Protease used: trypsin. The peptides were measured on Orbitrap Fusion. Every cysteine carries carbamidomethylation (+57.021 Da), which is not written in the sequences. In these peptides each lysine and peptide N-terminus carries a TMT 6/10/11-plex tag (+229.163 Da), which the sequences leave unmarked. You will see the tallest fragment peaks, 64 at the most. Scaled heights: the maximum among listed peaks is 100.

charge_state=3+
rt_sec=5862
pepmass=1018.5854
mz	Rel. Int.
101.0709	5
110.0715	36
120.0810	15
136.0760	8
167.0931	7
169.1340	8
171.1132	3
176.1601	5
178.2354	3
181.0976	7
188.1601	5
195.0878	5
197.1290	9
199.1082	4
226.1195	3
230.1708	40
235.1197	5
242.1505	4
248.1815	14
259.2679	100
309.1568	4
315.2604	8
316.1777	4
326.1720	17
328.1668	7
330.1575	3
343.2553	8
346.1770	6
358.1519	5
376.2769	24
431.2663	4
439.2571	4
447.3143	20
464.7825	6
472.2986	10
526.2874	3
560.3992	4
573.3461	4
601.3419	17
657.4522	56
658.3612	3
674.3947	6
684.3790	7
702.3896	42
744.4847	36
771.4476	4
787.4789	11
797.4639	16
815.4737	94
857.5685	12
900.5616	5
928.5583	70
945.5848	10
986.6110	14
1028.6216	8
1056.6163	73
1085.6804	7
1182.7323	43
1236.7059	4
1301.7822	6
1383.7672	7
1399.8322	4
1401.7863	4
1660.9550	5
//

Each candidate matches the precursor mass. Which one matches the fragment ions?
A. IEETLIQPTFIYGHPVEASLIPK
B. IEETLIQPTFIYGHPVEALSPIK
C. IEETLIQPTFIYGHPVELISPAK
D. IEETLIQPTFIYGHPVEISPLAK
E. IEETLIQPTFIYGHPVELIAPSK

Candidate D: IEETLIQPTFIYGHPVEISPLAK. Matched b and y ion counts: 13 for A, 13 for B, 15 for C, 17 for D and 14 for E.

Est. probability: 99%
Annotation: 101.0709 imm Q | 110.0715 imm H | 120.0810 imm F | 136.0760 imm Y | 167.0931 GH-CO internal | 169.1340 PV-CO internal | 171.1132 PT-CO internal | 181.0976 PT-H2O internal | 195.0878 GH internal | 197.1290 PV internal | 199.1082 PT internal | 226.1195 QP internal | 230.1708 whole tag | 235.1197 HP internal | 242.1505 IQ internal | 315.2604 a(1) | 326.1720 PVE internal | 328.1668 PTF-H2O internal | 343.2553 b(1) | 346.1770 PTF internal | 358.1519 YGH internal | 376.2769 y(1) | 439.2571 PVEI internal | 447.3143 y(2) | 472.2986 b(2) | 526.2874 PVEIS internal | 560.3992 y(3) | 573.3461 a(3) | 601.3419 b(3) | 657.4522 y(4) | 674.3947 a(4) | 684.3790 b(4)-H2O | 702.3896 b(4) | 744.4847 y(5) | 787.4789 a(5) | 797.4639 b(5)-H2O | 815.4737 b(5) | 857.5685 y(6) | 900.5616 a(6) | 928.5583 b(6) | 986.6110 y(7) | 1028.6216 a(7) | 1056.6163 b(7) | 1085.6804 y(8) | 1182.7323 y(9) | 1236.7059 b(9)-H2O | 1301.7822 y(10)-H2O | 1383.7672 b(10)-H2O | 1401.7863 b(10)